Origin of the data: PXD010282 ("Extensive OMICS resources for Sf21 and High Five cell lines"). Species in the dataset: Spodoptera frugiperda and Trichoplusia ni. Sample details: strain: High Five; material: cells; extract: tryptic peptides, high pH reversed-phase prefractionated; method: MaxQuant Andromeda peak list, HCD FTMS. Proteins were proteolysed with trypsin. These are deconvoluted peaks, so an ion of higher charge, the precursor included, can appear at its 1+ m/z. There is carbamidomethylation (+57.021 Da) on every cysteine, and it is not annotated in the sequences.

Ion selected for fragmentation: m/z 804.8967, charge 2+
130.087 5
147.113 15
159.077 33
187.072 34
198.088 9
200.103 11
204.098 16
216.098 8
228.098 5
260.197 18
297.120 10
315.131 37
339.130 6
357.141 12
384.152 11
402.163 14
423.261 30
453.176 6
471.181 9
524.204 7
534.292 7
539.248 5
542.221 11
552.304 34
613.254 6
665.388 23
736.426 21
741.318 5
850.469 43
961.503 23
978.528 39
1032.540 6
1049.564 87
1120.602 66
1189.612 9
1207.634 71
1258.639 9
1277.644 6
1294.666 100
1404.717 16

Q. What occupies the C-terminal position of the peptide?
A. Lysine, i.e. K.

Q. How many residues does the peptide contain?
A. It contains 15 residues.

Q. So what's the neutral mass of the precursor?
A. 1607.779 Da [(m/z − 1.00728) × 2].

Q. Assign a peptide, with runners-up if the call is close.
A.
1. DAQSSAAQNALEYLK (prob. 99%)

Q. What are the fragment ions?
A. 130.09 [y(1)-NH3], 147.11 [y(1)], 159.08 [a(2)], 187.07 [b(2)], 198.09 [QS-H2O internal], 200.10 [AQ internal], 216.10 [QS internal], 260.20 [y(2)], 297.12 [b(3)-H2O], 315.13 [b(3)], 384.15 [b(4)-H2O], 402.16 [b(4)], 423.26 [y(3)], 471.18 [b(5)-H2O], 534.29 [y(4)-H2O], 542.22 [b(6)-H2O], 552.30 [y(4)], 613.25 [b(7)-H2O], 665.39 [y(5)], 736.43 [y(6)], 741.32 [b(8)-H2O], 850.47 [y(7)], 961.50 [y(8)-NH3], 978.53 [y(8)], 1032.54 [y(9)-NH3], 1049.56 [y(9)], 1120.60 [y(10)], 1207.63 [y(11)], 1277.64 [y(12)-NH3], 1294.67 [y(12)], 1404.72 [y(13)-H2O]

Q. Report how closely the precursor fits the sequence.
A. Theoretical m/z = 804.8968, thus error = -0.2 ppm.

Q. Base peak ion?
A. It is y(12) at m/z 1294.666: the last 12 residues (SSAAQNALEYLK), charge 1+.

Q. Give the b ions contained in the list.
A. b2, b3 and b4.

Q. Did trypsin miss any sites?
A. None.